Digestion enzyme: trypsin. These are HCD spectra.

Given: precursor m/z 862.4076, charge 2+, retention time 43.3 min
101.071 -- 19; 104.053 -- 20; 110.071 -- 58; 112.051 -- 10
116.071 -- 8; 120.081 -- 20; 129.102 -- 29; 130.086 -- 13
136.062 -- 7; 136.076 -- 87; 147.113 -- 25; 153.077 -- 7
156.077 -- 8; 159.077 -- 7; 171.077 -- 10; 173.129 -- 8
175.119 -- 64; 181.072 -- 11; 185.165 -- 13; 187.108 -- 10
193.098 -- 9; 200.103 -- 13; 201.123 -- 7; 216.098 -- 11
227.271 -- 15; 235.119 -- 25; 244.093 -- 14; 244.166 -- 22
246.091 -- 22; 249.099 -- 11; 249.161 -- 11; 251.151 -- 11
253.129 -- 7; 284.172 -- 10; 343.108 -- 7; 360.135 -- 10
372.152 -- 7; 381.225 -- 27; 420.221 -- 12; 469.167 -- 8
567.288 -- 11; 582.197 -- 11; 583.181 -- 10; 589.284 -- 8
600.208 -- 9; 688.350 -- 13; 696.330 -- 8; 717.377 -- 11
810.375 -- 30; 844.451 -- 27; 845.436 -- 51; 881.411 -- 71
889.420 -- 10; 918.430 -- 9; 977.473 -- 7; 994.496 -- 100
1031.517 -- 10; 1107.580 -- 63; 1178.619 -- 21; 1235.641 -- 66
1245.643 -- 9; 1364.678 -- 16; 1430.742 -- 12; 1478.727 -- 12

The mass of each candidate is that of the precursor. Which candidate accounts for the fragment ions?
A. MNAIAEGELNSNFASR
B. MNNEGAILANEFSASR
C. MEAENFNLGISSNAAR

B, that is, MNNEGAILANEFSASR. Matched fragment ions of the b and y series: 3 for A, 14 for B and 1 for C.

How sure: firm
What each peak is: 104.053 = imm M | 120.081 = imm F | 159.077 = internal SA | 175.119 = y1 | 216.098 = internal NE-28 | 244.093 = internal NE | 246.091 = b2 | 343.108 = b3-17 | 360.135 = b3 | 372.152 = internal NEGA | 420.221 = y4 | 567.288 = y5 | 600.208 = b6-17 | 696.330 = y6 | 810.375 = y7 | 881.411 = y8 | 977.473 = y9-17 | 994.496 = y9 | 1107.580 = y10 | 1178.619 = y11 | 1235.641 = y12 | 1364.678 = y13 | 1478.727 = y14